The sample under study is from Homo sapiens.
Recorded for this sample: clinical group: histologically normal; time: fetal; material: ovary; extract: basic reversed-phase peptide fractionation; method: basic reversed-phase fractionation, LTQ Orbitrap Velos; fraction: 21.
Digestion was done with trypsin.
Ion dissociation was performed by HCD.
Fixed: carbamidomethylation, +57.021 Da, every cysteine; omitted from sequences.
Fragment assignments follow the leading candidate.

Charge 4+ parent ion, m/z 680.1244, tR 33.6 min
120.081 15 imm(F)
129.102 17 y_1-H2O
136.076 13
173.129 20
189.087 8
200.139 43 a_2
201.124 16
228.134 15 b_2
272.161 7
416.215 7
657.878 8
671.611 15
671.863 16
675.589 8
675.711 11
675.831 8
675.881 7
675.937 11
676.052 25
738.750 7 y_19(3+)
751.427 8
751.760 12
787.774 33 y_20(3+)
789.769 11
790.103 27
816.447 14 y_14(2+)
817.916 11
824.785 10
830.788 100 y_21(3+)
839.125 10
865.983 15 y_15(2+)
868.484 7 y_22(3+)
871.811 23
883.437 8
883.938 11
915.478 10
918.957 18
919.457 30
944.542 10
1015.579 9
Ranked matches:
1. NLEFERVVVELENVKSESDLLKK, 90%
Monoisotopic mass: 2716.4647 Da | Precursor error: +1.4 ppm | Matched intensity: 41% | Organism: Homo sapiens